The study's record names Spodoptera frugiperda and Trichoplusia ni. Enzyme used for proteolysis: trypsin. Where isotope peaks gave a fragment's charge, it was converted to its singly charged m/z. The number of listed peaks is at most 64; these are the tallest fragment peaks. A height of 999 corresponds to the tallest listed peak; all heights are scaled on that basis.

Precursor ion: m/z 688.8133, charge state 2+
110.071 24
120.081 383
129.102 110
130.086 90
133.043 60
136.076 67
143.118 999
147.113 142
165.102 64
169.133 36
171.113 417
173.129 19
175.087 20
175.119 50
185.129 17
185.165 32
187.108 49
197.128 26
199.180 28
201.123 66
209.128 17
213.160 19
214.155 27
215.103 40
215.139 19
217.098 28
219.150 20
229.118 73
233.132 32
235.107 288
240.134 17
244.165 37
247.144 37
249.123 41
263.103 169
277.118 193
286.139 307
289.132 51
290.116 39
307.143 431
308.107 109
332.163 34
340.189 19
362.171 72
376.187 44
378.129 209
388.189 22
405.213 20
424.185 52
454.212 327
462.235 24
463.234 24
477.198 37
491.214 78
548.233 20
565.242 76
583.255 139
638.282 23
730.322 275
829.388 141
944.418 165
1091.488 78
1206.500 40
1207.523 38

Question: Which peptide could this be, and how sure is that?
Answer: GLDFDVFEFC(cam)K (99%)

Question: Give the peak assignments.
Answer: [(120.081, "immonium F"), (129.102, "y1-H2O+"), (130.086, "y1-NH3+"), (133.043, "immonium C(cam)"), (143.118, "a2+"), (147.113, "y1+"), (171.113, "b2+"), (187.108, "int. DV-CO"), (201.123, "int. LD-CO"), (215.103, "int. DV"), (219.150, "int. VF-CO"), (229.118, "int. LD"), (235.107, "int. DF-CO"), (247.144, "int. VF"), (249.123, "int. FE-CO"), (263.103, "int. DF"), (277.118, "int. FE"), (286.139, "b3+"), (289.132, "y2-H2O+"), (290.116, "y2-NH3+"), (307.143, "y2+"), (308.107, "int. FC(cam)"), (362.171, "int. FDV"), (376.187, "int. LDF"), (378.129, "int. DFD"), (424.185, "int. FEF"), (454.212, "y3+"), (477.198, "int. DFDV"), (491.214, "int. LDFD"), (548.233, "b5+"), (565.242, "y4-H2O+"), (583.255, "y4+"), (730.322, "y5+"), (829.388, "y6+"), (944.418, "y7+"), (1091.488, "y8+")]

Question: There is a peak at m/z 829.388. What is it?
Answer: The ion y6+ gives the peak at m/z 829.388; it corresponds to the last 6 residues (VFEFCK), charge 1+.

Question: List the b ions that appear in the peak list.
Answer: b2, b3 and b5.

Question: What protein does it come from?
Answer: SFRICE_001080 (SFRICE_001080, A0A2H1VA44, Spodoptera frugiperda), residues 2 to 12; number of other genes with the same peptide: 2.

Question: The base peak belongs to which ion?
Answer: The ion a2+ accounts for m/z 143.118: the first 2 residues (GL), charge 1+, minus CO.